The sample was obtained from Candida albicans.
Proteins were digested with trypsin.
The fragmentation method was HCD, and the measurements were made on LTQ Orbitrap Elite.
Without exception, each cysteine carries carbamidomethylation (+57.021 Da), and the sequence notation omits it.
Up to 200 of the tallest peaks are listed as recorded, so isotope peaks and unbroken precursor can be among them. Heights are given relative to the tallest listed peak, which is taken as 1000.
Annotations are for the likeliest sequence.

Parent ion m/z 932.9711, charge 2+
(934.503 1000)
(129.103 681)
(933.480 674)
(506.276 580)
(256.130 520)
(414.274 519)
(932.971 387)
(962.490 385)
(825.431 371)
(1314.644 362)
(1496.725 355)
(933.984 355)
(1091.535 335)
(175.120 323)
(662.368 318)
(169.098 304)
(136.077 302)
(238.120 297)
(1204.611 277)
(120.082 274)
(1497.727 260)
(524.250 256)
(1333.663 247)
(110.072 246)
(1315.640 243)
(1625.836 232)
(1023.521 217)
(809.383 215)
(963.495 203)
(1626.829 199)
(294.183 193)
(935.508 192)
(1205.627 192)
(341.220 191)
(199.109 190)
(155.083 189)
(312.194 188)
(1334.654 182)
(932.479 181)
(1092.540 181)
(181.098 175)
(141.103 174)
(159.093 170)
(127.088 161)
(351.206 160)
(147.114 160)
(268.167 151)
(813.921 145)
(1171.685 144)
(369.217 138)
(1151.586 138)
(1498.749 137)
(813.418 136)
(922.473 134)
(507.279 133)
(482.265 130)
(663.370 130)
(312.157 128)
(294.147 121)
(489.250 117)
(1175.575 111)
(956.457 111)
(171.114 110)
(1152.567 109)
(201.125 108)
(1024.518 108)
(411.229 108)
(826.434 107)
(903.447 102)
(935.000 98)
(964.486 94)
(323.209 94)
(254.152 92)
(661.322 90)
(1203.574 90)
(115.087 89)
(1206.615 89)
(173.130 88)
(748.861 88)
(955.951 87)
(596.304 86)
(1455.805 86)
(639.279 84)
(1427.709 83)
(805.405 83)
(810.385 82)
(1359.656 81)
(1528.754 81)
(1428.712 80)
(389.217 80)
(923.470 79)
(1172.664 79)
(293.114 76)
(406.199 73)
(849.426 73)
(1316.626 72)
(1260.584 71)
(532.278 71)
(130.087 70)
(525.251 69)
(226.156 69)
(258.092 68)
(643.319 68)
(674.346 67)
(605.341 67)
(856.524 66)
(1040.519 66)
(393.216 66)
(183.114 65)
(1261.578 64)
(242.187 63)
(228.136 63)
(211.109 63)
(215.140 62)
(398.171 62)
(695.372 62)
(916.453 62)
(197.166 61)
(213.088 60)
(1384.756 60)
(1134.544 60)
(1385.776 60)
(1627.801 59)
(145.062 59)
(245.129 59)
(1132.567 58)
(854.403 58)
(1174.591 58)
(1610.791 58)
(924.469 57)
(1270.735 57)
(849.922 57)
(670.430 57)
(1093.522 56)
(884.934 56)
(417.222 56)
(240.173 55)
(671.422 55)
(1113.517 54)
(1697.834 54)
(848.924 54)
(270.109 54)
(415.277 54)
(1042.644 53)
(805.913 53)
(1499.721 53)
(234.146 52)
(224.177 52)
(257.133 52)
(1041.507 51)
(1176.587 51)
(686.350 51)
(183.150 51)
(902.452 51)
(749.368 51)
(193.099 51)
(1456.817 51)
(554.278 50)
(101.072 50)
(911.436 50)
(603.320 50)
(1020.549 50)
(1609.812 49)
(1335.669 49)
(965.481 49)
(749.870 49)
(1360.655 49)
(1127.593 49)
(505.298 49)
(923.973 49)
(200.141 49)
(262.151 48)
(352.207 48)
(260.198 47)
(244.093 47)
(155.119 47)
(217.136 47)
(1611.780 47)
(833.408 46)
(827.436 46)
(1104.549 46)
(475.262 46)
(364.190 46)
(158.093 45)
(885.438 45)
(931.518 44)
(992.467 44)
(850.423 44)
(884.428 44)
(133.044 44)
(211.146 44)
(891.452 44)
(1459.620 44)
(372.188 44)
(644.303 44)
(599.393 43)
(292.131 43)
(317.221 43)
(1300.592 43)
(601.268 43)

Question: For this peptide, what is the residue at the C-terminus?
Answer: Arginine, R.

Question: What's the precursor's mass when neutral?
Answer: 1863.928 Da, obtained as 2 × (m/z − 1.00728).

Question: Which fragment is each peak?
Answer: 175.12 y1 +R, 262.15 y2 +S, 506.28 y4 +PF, 605.34 y5 +V, 662.37 y6 +G, 825.43 y7 +Y, 962.49 y8 +H, 1091.54 y9 +E, 1204.61 y10 +L, 1333.66 y11 +E, 1496.73 y12 +Y, 748.86 y12^2+, 1609.81 y13 +I, 805.41 y13^2+, 848.92 y14^2+ +S, 169.10 b2 +PA, 256.13 b3 +S, 369.22 b4 +I, 532.28 b5 +Y, 661.32 b6 +E, 903.45 b8 +LE, 1040.52 b9 +H, 1203.57 b10 +Y, 1260.58 b11 +G, 1359.66 b12 +V, 158.09 y1-17, 245.13 y2-17, 489.25 y4-17, 1316.63 y11-17, 238.12 b3-18, 351.21 b4-18, 643.32 b6-18, 141.10 a2, 228.14 a3, 341.22 a4, 1175.58 a10, 932.97 p^2+, 173.13 SI-28 internal, 183.11 SI-18 internal, 201.13 SI internal, 254.15 GVP internal, 293.11 YE internal, 364.19 SIY internal, 406.20 IYE internal, 110.07 imm. H, 120.08 imm. F, 136.08 imm. Y, 257.13 b3 isotope, 352.21 b4-18 isotope, 507.28 y4 isotope, 663.37 y6 isotope, 749.37 y12^2+ isotope, 749.87 y12^2+ 2nd isotope, 805.91 y13^2+ isotope, 826.43 y7 isotope, 827.44 y7 2nd isotope, 849.43 y14^2+ isotope, 849.92 y14^2+ 2nd isotope, 850.42 y14^2+ 3rd isotope, 933.48 p^2+ isotope, 933.98 p^2+ 2nd isotope, 963.50 y8 isotope, 1092.54 y9 isotope, 1176.59 a10 isotope, 1261.58 b11 isotope, 1334.65 y11 isotope, 1335.67 y11 2nd isotope, 1360.66 b12 isotope, 1497.73 y12 isotope

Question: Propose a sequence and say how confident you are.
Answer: PASIYELEHYGVPFSR (confidence 99%)

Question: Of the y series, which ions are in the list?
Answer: y1, y2, y4, y5, y6, y7, y8, y9, y10, y11, y12, y13 and y14.

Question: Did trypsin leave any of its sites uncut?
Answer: There are none.

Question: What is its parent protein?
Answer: Succinate dehydrogenase [ubiquinone] flavoprotein subunit, mitochondrial (SDH12, Q5A1E8), residues 140 to 155.

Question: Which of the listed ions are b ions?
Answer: b2, b3, b4, b5, b6, b8, b9, b10, b11 and b12.